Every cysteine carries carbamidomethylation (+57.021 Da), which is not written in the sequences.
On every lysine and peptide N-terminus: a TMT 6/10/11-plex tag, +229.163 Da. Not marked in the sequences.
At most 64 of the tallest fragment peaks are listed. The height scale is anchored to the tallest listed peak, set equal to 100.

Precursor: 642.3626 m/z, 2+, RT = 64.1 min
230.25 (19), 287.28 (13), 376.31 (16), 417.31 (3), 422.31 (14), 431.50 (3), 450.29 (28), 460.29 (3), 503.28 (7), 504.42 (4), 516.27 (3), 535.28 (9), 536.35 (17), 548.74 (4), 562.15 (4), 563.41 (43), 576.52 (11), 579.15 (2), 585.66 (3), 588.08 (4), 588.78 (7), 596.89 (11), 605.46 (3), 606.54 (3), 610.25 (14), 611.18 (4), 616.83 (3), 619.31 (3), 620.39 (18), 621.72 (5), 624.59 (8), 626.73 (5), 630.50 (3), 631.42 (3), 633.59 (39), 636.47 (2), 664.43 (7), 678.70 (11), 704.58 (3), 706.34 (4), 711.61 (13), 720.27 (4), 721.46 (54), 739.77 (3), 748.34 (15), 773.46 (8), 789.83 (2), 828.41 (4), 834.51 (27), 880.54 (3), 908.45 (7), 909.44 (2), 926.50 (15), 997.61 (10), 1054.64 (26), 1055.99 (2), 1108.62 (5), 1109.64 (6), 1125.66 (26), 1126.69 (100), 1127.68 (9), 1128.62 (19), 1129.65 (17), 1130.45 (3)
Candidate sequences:
* GYLGQCK | 99%
Modified residues: only the fixed ones | Molecular formula: C51[13C]8H96N12[15N]2O15S | Calculated mass: 1282.7109 Da | Error: -0.2 ppm | Matched intensity: 43% | Source protein: WASH complex subunit CCDC53 (PAPYR_6348, A0ABQ8UI49) | Residues: 617-623 | Protein's organism: Paratrimastix pyriformis | Residues whose order the peaks leave open: none
Assigned peaks: 721.46 is y(4) | 563.41 is b(3) | 633.59 is precursor-H2O++ | 450.29 is b(2) | 834.51 is y(5) | 620.39 is b(4) | 536.35 is y(2) | 376.31 is y(1) | 748.34 is b(5) | 422.31 is a(2) | 287.28 is b(1) | 997.61 is y(6) | 535.28 is a(3) | 908.45 is b(6) | 664.43 is y(3) | 880.54 is a(6) | 909.44 is b(6) iso1

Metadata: The sample analysed here came from Paratrimastix pyriformis. Sample details: material: cells; tmt channels: differential centrifugation subcellular fractions (LOPIT). The enzyme used for digestion was trypsin. The instrument in this experiment was Orbitrap Fusion; ions were fragmented by CID. Fragments were measured at unit resolution, so match them within 0.5 m/z.